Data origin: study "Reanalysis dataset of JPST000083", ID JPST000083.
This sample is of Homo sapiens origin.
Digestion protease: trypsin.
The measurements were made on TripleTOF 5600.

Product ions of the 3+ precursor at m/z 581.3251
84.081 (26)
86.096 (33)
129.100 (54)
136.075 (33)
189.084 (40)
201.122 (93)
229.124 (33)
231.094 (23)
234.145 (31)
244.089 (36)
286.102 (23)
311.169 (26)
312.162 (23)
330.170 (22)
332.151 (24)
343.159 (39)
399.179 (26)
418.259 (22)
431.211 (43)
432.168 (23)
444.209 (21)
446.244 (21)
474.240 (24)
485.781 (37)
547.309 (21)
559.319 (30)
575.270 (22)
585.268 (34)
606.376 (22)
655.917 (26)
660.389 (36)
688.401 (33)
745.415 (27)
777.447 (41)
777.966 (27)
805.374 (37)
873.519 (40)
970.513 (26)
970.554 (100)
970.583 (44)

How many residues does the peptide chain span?
Length: 16 residues.

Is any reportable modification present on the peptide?
No, nothing to report.

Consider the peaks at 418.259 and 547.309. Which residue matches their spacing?
Delta = 129.050; match: glutamate (E) (residue mass 129.043).

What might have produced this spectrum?
1. STDQVIKPVNLEALSK: 99%

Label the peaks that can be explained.
imm(K-NH3) 84.081, imm(L/I) 86.096, b2 189.084, y4-NH3++ 201.122, y2 234.145, b3-H2O 286.102, internal-PVN 311.169, internal-DQV 343.159, y4 418.259, b4 432.168, internal-TDQV 444.209, y9++ 485.781, y5 547.309, y11++ 606.376, y12++ 655.917, y6 660.389, y14++ 777.447, y8 873.519, y9 970.554